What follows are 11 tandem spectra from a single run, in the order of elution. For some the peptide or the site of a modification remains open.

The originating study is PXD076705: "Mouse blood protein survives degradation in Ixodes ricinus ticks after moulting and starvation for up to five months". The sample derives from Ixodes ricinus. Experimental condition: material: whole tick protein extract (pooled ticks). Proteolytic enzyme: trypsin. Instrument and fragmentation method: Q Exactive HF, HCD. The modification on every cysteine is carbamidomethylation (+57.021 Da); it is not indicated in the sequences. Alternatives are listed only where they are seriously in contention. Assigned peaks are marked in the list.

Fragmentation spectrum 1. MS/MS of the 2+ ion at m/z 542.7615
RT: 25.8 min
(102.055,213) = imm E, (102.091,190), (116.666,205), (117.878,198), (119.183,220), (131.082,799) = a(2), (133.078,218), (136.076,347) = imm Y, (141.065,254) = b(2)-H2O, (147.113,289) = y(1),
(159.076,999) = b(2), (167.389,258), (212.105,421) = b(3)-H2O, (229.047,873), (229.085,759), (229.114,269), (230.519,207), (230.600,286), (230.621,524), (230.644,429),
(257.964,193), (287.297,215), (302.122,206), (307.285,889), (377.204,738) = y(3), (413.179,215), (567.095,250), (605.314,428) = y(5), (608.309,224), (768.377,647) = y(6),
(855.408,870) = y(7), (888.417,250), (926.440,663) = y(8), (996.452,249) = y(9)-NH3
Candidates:
* ASASYEVTEK (prob. 99%)

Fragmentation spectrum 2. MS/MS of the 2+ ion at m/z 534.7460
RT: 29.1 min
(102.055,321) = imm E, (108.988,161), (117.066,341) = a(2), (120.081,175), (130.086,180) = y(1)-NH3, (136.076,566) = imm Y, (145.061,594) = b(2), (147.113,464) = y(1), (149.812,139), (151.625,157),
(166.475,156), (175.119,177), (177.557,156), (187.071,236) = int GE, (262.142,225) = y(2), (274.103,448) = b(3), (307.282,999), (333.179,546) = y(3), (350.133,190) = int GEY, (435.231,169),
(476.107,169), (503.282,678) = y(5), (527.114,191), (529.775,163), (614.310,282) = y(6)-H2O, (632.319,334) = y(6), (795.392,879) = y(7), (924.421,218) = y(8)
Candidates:
* SGEYEGLADK (prob. 99%)

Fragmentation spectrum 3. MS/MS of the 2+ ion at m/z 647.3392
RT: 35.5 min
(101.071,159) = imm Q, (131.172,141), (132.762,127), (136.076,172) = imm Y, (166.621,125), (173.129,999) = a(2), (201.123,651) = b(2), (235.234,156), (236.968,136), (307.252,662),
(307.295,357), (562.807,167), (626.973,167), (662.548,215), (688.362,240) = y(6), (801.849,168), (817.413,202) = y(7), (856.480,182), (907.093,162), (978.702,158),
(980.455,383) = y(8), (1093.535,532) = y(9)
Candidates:
* TVIYENLQGEK (prob. 90%)

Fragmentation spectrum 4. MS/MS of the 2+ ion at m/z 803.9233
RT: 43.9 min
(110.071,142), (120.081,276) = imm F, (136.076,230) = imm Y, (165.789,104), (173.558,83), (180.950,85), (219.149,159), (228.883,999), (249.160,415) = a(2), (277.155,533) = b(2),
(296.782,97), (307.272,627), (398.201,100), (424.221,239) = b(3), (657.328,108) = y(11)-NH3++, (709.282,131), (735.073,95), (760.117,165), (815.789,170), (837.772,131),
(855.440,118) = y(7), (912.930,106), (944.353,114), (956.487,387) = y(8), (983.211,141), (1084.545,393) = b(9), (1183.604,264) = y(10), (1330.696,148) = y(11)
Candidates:
* YLFVQTANFYRGK (prob. 90%)

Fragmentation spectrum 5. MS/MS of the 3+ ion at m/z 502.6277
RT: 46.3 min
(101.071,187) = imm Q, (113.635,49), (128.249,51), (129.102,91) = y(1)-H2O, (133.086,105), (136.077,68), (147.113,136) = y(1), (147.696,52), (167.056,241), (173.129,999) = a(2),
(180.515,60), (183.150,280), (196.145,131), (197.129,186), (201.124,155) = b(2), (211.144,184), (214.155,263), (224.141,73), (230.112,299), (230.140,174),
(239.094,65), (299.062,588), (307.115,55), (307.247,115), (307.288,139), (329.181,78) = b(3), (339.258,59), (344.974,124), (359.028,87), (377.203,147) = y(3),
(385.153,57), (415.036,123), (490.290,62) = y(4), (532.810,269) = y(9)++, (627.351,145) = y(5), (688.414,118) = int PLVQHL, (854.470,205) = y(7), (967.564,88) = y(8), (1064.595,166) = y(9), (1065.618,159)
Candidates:
* SLQLPLVQHLTEK (prob. 99%)

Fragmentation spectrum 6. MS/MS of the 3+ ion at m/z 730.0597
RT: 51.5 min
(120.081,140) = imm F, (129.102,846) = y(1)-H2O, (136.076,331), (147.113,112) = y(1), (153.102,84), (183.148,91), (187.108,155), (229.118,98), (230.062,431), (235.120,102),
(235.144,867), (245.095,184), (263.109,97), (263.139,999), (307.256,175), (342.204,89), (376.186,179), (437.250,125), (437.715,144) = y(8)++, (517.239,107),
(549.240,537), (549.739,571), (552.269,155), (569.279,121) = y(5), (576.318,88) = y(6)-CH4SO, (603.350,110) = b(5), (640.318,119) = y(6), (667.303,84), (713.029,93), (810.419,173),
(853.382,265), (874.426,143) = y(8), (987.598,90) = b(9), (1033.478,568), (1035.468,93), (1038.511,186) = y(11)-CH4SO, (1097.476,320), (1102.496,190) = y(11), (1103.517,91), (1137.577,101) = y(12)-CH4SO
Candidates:
* KVFLDLLSAVGGNPHAAFGM[+15.9949]K (prob. 90%)

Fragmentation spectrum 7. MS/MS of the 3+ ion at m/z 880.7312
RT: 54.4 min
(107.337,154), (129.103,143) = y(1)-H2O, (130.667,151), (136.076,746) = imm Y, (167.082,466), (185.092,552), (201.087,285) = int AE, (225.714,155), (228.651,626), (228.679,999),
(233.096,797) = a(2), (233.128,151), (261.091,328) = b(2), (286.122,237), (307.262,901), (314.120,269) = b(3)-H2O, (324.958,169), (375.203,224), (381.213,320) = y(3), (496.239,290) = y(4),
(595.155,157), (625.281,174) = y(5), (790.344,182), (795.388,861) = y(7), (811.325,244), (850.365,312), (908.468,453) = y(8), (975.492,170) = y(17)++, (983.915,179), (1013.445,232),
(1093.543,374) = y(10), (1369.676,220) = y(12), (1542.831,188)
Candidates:
* EMAEDDSLNHEYLGQLGLEDFSK (prob. 90%)

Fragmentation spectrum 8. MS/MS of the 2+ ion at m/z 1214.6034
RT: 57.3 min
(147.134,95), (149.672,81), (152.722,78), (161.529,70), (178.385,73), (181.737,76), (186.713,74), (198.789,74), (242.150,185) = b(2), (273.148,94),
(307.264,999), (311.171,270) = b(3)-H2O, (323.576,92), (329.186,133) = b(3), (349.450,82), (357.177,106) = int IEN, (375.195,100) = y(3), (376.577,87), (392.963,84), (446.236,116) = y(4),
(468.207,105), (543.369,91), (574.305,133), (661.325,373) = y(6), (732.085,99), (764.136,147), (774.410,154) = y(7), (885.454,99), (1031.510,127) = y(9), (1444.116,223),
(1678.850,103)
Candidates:
* IQSIENELDQVQEQLSQANNK (prob. 90%)

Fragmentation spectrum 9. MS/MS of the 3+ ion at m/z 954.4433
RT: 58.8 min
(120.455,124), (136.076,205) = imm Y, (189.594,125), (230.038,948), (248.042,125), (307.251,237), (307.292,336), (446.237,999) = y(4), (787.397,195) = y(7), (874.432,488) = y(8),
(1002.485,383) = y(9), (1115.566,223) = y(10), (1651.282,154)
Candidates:
* EDYTFVTGPSEYEDILQSNNLPSSR (prob. 60%)

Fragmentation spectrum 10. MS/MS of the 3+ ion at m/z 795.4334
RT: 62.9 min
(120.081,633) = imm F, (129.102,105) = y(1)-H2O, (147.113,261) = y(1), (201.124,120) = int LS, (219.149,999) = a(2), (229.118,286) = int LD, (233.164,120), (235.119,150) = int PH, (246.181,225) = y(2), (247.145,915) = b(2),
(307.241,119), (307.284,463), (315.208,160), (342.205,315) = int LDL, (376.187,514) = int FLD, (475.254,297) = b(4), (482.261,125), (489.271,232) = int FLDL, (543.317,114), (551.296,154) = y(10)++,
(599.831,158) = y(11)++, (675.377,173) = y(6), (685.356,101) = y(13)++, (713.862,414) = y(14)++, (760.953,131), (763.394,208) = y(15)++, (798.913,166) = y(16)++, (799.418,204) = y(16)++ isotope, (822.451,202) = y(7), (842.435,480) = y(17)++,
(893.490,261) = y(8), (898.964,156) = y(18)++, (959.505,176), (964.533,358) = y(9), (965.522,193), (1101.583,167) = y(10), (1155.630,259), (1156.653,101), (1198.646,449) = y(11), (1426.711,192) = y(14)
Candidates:
* VFLDLLSAVGGNPHAAFGMQLVK (prob. 99%)

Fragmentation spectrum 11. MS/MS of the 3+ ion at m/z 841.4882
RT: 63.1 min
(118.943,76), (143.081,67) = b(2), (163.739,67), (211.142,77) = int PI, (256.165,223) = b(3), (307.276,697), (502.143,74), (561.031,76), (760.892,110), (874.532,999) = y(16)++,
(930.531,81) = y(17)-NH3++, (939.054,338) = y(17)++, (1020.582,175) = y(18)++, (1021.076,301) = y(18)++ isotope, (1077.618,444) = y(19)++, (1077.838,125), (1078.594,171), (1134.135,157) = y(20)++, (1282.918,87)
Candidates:
* AALLNYEPILLNALSLRPGTNIR (prob. 90%)